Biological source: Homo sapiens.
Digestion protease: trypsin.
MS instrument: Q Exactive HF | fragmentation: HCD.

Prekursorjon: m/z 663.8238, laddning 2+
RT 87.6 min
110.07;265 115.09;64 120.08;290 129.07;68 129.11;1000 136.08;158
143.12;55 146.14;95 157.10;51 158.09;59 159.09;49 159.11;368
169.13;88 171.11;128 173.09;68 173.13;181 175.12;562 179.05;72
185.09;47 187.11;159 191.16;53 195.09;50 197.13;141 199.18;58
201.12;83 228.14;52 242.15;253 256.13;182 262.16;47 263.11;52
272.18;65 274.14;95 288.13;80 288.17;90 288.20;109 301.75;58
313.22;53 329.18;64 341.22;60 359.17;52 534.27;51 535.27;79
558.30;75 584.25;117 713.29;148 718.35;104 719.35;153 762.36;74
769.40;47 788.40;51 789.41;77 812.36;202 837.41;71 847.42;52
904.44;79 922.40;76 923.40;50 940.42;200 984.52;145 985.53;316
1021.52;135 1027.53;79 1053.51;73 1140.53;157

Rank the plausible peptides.
SVSIQVEYMDR, very strong, 99%

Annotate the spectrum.
y1 (175.12) | y4 (584.25) | y5 (713.29) | y6 (812.36) | y7 (940.42) | y8 (1053.51) | y9 (1140.53) | b2 (187.11) | b3 (274.14) | y1-NH3 (158.09) | y7-H2O (922.40) | y7-NH3 (923.40) | b3-H2O (256.13) | a2 (159.11) | int(SIQ) (329.18) | int(IQV) (341.22) | imm Y (136.08)

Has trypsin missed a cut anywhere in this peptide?
None were missed.

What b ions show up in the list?
b2 and b3.